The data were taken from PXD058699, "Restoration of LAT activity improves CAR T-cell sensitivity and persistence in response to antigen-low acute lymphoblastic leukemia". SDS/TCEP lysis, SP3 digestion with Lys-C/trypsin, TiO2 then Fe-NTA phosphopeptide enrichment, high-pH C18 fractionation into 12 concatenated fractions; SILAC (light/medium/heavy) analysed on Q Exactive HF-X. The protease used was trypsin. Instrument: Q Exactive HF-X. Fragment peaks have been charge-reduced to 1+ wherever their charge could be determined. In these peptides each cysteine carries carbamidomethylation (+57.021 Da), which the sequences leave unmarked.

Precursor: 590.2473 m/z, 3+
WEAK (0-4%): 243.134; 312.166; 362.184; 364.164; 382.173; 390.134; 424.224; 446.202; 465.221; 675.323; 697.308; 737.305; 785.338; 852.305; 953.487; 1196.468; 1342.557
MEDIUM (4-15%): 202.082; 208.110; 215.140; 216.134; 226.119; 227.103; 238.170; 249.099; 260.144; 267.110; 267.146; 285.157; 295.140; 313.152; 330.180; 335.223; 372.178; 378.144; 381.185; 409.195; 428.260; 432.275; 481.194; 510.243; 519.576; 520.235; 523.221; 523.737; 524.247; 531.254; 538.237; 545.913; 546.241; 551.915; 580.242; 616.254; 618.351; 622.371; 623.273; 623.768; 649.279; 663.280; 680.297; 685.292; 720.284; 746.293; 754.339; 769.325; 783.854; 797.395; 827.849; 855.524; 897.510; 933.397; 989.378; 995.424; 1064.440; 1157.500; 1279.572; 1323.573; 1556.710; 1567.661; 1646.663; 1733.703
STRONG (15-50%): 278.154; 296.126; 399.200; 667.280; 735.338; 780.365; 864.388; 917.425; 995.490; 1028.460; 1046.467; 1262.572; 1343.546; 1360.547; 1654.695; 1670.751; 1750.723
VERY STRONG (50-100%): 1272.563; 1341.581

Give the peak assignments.
b2	202.08
internal LE-CO	215.14
internal SK	216.13
internal PE	227.10
internal LE	243.13
internal EH-H2O	249.10
y2-H2O	260.14
internal EH	267.11
y2	278.15
b3-H2O	312.17
b3-NH3	313.15
b3	330.18
internal LEE	372.18
y6-NH3++	382.17
internal EEM	390.13
b4-H3PO4	399.20
y3	409.20
b8-H3PO4++	446.20
y12+++	523.22
y8++	523.74
y4	538.24
b10++	616.25
y5	667.28
b12-H3PO4++	697.31
y11++	720.28
y12-H3PO4++	735.34
b12++	746.29
b7-H3PO4	754.34
y6	780.37
y13++	827.85
y7	917.43
b8	989.38
y8-H2O	1028.46
y8	1046.47
y9-H2O	1157.50
b11-H3PO4	1262.57
y10	1272.56
y11-H3PO4	1341.58
b11	1360.55
y13-H3PO4	1556.71
y12	1567.66
y13	1654.70

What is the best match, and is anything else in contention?
NSKS[Phospho]PEEHLEEMMK (0.99)